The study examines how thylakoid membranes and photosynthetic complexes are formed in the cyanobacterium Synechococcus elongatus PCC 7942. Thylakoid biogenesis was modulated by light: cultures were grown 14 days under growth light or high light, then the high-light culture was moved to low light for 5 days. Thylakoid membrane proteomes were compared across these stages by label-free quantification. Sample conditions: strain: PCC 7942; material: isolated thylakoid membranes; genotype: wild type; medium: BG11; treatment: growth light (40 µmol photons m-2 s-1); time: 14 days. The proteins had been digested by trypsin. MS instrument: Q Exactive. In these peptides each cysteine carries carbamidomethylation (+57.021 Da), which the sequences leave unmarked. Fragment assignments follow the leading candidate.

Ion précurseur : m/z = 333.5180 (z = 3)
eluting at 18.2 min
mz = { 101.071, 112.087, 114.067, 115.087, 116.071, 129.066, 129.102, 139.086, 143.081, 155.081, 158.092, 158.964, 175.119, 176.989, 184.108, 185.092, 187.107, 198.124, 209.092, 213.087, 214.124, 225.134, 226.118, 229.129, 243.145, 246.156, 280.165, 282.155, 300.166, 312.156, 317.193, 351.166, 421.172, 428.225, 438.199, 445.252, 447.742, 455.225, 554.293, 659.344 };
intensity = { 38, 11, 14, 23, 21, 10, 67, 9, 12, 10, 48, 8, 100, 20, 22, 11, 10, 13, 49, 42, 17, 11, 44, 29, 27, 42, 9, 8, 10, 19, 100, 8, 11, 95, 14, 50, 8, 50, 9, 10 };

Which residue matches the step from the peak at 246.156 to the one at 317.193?
The gap is 71.037, which matches alanine (A), residue mass 71.037.

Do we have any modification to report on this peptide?
No, nothing to report.

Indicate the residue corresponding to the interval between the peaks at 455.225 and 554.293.
They sit 99.068 apart, and that matches valine (V) (residue mass 99.068).

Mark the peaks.
175.119  y1 +R
246.156  y2 +A
317.193  y3 +A
445.252  y4 +Q
659.344  y6 +DV
243.145  b2 +NK
455.225  b4 +PD
554.293  b5 +V
158.092  y1-17
229.129  y2-17
300.166  y3-17
428.225  y4-17
225.134  b2-18
226.118  b2-17
438.199  b4-17
115.087  int. AA-28
143.081  int. AA
185.092  int. PD-28
213.087  int. PD
312.156  int. PDV
101.071  immonium Q
112.087  immonium R-17

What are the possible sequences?
* NKPDVQAAR (95%)

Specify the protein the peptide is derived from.
peptidylprolyl isomerase (Q54759), residues 146 to 154 (other genes whose proteins hold it: 1).